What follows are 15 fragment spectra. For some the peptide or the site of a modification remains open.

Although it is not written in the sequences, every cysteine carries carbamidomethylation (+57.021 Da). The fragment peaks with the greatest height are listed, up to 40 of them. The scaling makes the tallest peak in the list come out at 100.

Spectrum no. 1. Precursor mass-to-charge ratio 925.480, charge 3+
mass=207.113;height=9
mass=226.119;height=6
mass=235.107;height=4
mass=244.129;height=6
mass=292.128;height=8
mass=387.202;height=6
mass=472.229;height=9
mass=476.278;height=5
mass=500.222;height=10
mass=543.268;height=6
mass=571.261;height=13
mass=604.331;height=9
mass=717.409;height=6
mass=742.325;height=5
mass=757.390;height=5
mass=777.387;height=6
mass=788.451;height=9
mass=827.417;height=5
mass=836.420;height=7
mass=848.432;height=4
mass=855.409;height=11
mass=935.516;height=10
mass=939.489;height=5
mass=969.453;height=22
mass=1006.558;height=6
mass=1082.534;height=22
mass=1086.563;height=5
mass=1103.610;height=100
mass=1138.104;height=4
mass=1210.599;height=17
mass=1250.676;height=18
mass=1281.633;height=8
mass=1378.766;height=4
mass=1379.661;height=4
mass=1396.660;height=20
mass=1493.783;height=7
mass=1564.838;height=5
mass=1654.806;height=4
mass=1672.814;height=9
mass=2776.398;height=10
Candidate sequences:
#1 SFGAHAGNLNLQADKFPAFAIQETVK - very strong
Theoretical neutral mass: 2773.4188 Da | Share of listed intensity explained: 87% | Backbone bonds with an ion: 19 of 25 | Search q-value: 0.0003
Labelled peaks: 1103.610 y10+, 969.453 b10+, 1082.534 b11+, 1396.660 b14+, 1250.676 y11+, 1210.599 b12+, 571.261 b6+, 855.409 b9+, 500.222 b5+, 935.516 y8+, 788.451 y7+, 472.229 a5+, 604.331 y5+, 207.113 a2+, 292.128 b3+, 1281.633 b13+, 836.420 b16++, 1493.783 y13+, 387.202 int(PAFA), 1006.558 y9+, 717.409 y6+, 543.268 a6+, 244.129 int(DK), 742.325 b8+, 1564.838 y14+, 476.278 y4+, 827.417 b16-H2O++, 235.107 b2+, 1654.806 b16-NH3+, 1378.766 y12+, 1138.104 y21++

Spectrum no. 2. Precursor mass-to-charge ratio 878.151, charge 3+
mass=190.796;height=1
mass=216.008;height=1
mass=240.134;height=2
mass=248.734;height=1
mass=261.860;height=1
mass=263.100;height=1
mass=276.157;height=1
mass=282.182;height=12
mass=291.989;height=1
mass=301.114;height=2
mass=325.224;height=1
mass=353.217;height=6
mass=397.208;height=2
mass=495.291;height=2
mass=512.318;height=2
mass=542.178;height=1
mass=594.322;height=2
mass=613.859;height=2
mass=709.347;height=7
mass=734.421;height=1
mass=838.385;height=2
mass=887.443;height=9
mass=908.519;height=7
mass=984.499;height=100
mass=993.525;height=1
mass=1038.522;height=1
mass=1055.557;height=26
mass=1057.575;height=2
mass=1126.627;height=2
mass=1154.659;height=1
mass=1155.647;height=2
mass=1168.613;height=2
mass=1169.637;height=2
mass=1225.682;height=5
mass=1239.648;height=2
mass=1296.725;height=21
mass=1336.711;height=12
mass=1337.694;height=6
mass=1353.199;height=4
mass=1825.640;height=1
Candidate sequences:
#1 KLVGNPALDFVAAPALAPPTAQVDEK - strong
Theoretical neutral mass: 2631.4272 Da | Share of listed intensity explained: 84% | Backbone bonds with an ion: 11 of 25 | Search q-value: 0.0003
Labelled peaks: 984.499 y9+, 1055.557 y10+, 1296.725 b13+, 1336.711 y13+, 282.182 int(PAL), 887.443 y8+, 908.519 b9+, 353.217 int(APAL), 1225.682 b12+, 594.322 int(PPTAQV), 1168.613 y11+, 495.291 b5-NH3+, 240.134 int(AAP), 512.318 b5+, 1239.648 y12+, 397.208 int(PALD), 1154.659 b11+, 1038.522 y10-NH3+, 276.157 y2+, 263.100 int(DF)

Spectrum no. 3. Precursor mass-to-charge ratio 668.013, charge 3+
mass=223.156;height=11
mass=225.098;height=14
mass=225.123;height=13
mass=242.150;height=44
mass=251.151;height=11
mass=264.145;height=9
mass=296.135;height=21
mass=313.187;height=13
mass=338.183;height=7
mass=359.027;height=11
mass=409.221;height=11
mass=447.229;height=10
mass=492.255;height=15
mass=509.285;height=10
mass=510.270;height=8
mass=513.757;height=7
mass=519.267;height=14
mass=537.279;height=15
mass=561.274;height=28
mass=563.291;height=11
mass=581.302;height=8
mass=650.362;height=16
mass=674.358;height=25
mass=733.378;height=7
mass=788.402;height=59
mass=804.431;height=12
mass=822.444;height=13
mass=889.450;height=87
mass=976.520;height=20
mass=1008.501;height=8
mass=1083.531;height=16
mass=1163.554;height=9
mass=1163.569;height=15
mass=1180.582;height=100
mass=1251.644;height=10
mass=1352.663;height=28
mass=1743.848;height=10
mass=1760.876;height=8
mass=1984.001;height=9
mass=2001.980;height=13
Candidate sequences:
#1 LQASHITAPGHTNLNSQGR - very strong
Theoretical neutral mass: 2001.0140 Da | Share of listed intensity explained: 86% | Backbone bonds with an ion: 12 of 18 | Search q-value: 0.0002
Labelled peaks: 1180.582 y11+, 889.450 y8+, 788.402 y7+, 242.150 b2+, 1352.663 y13+, 561.274 y5+, 674.358 y6+, 296.135 int(ASH), 976.520 b10+, 1083.531 y10+, 650.362 b6+, 537.279 b5+, 225.098 int(SH), 519.267 b5-H2O+, 313.187 b3+, 225.123 b2-NH3+, 822.444 b8+, 804.431 b8-H2O+, 223.156 int(HI-CO), 251.151 int(HI), 409.221 int(ASHI), 447.229 y4+, 1743.848 y17-NH3+, 509.285 a5+, 1163.554 y11-NH3+, 1760.876 y17+, 1008.501 y9-H2O+, 733.378 y14++, 338.183 int(SHI), 513.757 y9++

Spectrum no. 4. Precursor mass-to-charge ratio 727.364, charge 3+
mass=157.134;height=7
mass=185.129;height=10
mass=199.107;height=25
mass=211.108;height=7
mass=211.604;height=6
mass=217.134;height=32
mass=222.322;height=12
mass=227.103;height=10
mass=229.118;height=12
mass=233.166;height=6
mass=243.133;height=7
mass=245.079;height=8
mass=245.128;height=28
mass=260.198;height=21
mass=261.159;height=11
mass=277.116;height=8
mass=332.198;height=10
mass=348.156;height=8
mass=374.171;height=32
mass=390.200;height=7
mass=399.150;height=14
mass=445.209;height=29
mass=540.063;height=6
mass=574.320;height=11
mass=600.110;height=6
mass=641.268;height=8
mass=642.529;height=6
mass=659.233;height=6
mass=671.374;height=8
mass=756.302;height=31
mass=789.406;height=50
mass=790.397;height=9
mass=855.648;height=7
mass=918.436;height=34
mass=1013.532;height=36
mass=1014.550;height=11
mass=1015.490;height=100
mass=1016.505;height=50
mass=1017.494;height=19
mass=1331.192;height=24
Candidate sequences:
#1 LAFLEPFEAFPEGDLEDLK - strong
Theoretical neutral mass: 2179.0725 Da | Share of listed intensity explained: 47% | Backbone bonds with an ion: 8 of 18 | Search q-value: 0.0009 | Protein: Aconitate hydratase, mitochondrial (BJF96_g2573, A0A2J8ELW4)
Labelled peaks: 1015.490 y9+, 789.406 y7+, 918.436 y8+, 374.171 int(EPF), 445.209 int(PFEA), 260.198 y2+, 399.150 int(PEGD), 574.320 b5+, 332.198 b3+, 185.129 b2+, 348.156 int(FEA), 671.374 b6+, 157.134 a2+, 390.200 int(FLE)

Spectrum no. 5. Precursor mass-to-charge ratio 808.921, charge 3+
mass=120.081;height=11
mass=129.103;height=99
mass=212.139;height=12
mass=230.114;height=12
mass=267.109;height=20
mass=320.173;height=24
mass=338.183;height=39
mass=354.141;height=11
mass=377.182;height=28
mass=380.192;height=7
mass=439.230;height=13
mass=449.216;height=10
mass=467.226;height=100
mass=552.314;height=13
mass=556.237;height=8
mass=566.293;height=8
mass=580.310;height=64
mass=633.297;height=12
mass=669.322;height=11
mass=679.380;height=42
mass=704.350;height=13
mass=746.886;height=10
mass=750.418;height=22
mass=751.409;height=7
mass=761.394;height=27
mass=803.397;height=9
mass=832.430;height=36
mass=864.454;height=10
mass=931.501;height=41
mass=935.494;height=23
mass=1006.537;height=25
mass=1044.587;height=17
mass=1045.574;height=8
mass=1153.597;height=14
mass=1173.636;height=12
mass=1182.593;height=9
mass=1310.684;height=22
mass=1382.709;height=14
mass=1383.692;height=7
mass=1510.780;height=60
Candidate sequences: none found

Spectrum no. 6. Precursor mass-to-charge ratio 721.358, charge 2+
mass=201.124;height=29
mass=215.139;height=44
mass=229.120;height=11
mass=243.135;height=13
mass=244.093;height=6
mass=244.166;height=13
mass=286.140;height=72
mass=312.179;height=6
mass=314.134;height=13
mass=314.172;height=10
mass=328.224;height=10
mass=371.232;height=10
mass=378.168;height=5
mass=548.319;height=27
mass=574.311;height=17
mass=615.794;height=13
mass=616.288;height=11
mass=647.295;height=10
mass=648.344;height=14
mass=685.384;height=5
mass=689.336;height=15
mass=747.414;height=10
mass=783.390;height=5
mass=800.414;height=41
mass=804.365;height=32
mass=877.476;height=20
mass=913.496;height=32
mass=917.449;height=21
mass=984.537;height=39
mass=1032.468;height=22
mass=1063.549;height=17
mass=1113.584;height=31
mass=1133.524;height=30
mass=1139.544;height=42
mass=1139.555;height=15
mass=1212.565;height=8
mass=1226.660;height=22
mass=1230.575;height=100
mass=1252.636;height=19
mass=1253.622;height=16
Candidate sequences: no peptide assigned

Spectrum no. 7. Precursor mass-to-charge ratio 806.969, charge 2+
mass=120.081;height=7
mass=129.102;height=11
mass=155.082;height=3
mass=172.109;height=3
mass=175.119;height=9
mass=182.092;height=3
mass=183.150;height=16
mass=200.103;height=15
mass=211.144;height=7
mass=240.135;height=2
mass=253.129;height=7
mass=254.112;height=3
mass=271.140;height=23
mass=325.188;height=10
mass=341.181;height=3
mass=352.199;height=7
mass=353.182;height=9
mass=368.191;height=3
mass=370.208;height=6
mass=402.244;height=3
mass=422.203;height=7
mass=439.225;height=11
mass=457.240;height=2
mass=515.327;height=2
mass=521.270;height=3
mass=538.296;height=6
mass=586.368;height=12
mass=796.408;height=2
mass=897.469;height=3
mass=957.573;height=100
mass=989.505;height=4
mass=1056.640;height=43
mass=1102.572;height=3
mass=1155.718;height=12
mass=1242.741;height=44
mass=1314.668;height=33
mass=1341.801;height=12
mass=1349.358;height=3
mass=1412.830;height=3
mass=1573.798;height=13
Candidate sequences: unidentified

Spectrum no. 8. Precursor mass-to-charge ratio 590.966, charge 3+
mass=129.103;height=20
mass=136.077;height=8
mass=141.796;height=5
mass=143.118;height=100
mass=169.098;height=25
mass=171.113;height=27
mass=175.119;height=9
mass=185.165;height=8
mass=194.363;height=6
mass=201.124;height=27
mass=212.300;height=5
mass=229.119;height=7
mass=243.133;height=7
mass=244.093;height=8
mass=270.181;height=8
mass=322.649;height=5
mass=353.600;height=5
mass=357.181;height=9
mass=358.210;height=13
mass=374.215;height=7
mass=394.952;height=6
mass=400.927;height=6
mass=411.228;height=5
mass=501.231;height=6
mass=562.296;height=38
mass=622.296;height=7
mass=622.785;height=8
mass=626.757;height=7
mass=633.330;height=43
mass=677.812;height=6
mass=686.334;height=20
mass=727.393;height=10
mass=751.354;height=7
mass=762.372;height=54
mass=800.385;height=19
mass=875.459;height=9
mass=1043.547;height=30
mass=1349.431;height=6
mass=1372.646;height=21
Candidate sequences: no reliable match

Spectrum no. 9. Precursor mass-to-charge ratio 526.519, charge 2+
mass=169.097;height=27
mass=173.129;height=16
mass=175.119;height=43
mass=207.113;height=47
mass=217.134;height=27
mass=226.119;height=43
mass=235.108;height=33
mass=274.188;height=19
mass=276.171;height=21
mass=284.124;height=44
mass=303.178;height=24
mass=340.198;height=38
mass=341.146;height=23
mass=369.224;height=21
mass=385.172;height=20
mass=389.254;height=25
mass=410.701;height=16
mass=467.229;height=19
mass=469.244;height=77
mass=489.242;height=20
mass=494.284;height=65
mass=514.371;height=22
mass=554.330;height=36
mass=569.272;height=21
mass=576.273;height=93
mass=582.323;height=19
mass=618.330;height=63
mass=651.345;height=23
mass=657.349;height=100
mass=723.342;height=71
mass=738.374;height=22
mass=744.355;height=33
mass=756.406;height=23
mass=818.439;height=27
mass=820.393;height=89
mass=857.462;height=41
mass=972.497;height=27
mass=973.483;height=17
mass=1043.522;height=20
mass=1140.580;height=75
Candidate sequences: unidentified

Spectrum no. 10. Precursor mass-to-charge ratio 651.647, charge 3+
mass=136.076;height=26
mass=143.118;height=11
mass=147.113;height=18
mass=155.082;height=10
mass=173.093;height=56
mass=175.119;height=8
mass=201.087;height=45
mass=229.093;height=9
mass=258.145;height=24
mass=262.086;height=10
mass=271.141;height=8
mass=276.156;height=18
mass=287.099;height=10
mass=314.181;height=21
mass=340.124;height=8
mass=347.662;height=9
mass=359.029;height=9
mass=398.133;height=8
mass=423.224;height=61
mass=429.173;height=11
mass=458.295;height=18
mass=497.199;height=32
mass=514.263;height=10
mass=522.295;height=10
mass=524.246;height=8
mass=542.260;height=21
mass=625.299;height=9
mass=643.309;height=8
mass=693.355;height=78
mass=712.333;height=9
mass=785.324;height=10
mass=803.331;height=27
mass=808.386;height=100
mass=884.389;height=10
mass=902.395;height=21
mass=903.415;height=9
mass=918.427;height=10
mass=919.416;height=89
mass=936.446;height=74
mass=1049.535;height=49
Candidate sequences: unidentified

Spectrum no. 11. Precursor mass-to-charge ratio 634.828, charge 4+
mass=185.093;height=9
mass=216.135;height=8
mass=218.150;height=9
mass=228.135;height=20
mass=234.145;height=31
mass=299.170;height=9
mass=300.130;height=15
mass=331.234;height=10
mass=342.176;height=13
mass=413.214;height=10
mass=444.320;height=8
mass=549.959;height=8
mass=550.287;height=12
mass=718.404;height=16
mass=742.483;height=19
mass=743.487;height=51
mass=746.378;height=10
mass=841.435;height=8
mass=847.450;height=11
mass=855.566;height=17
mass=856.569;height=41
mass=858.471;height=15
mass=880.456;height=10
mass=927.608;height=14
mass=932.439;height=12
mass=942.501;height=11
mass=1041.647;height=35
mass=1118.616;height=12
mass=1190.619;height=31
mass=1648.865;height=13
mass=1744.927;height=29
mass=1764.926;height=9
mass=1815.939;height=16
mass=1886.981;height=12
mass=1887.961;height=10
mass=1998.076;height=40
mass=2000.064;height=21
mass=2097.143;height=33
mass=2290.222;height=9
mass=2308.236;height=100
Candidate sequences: unknown

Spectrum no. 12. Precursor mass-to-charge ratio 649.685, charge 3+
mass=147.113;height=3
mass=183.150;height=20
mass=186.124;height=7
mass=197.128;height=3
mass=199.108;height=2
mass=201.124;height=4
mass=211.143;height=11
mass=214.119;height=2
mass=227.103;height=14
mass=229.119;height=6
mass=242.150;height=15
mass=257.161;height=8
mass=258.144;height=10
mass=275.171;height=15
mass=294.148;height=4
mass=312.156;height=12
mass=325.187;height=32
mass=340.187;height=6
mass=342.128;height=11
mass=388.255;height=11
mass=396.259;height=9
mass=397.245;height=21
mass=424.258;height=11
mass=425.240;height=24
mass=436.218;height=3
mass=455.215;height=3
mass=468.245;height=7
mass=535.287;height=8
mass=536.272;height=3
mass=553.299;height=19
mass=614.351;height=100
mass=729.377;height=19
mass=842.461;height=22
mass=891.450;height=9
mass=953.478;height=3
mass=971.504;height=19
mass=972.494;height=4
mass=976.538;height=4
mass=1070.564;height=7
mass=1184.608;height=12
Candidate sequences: unknown

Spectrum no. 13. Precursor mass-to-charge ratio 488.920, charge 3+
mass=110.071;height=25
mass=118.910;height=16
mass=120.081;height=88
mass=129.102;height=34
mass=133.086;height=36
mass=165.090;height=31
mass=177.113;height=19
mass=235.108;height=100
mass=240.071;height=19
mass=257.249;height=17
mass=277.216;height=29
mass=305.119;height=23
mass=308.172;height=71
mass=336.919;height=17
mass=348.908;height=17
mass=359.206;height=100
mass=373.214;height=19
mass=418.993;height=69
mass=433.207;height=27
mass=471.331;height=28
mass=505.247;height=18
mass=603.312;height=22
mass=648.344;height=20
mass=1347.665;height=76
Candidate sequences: no reliable match

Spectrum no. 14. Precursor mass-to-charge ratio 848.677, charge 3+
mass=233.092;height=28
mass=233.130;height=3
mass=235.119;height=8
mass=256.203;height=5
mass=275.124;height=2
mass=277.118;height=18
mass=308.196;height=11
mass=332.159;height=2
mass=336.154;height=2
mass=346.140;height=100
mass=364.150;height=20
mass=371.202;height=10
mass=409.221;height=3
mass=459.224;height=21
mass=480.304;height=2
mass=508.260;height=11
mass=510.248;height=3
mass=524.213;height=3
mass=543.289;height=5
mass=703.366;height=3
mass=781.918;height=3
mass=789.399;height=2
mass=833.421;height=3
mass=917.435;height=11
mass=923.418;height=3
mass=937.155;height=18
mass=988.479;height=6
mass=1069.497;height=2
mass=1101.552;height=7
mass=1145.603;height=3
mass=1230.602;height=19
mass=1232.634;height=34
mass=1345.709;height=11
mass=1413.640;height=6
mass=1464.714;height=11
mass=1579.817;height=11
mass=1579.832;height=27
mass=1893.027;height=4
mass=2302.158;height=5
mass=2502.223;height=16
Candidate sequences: no confident match

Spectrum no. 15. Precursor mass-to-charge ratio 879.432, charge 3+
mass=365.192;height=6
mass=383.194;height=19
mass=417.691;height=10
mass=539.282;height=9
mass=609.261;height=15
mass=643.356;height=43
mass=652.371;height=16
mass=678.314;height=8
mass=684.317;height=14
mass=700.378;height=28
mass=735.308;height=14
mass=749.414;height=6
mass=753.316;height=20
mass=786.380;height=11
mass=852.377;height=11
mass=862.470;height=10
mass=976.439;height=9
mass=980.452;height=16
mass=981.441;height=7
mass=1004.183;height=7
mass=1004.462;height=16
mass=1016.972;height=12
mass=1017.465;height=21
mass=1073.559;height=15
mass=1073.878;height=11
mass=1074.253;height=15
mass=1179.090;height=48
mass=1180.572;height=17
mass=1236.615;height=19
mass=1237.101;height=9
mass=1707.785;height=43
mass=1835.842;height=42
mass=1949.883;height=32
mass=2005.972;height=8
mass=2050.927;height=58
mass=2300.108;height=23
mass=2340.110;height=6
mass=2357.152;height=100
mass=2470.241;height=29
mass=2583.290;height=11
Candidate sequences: unassigned

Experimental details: The sample analysed here came from Verticillium dahliae JR2. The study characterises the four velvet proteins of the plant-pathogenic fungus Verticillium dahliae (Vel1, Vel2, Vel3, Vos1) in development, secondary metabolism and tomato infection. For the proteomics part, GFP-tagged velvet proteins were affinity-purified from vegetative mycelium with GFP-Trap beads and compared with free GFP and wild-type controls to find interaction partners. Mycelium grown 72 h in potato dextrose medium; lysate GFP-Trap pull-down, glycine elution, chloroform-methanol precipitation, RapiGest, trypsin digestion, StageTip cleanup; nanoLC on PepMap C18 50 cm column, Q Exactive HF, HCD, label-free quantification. Peptides were produced with trypsin as the protease. Instrument for these spectra: Q Exactive HF. Fragment m/z values are singly charged equivalents where a charge could be assigned, and as recorded otherwise.